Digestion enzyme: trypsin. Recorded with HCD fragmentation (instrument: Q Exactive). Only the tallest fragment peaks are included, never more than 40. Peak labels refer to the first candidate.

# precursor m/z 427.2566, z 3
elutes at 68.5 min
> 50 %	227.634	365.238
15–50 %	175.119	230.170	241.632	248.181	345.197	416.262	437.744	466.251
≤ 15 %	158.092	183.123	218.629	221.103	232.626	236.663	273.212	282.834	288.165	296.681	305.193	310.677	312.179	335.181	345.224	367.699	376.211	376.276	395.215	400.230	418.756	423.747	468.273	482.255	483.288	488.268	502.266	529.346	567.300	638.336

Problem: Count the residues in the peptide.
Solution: 9 amino acid residues.

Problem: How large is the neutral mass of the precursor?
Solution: 1278.748 Da, found by subtracting 1.00728 from the m/z and multiplying the difference by 3.

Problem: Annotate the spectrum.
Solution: y1 (175.119), y3 (345.224), y4 (416.262), y5 (529.346), b4 2+ (376.211), b6 2+ (468.273), y1-NH3 (158.092), b2-NH3 (483.288), b3-NH3 2+ (310.677), b4-NH3 2+ (367.699), b5-H2O 2+ (423.747), whole tag (230.170)

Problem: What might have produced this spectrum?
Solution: [+229.1629]-RNHNLALGR
How sure: 98%
Alternative assignments: none

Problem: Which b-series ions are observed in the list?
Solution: b4 and b6.

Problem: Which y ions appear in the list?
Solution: y1, y3, y4 and y5.

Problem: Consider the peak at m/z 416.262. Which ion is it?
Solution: You are looking at y4 at m/z 416.262, which corresponds to the last 4 residues (ALGR), charge 1+.

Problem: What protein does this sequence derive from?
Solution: DNA repair protein RAD50 (RAD50, Q92878), residues 1069 to 1077.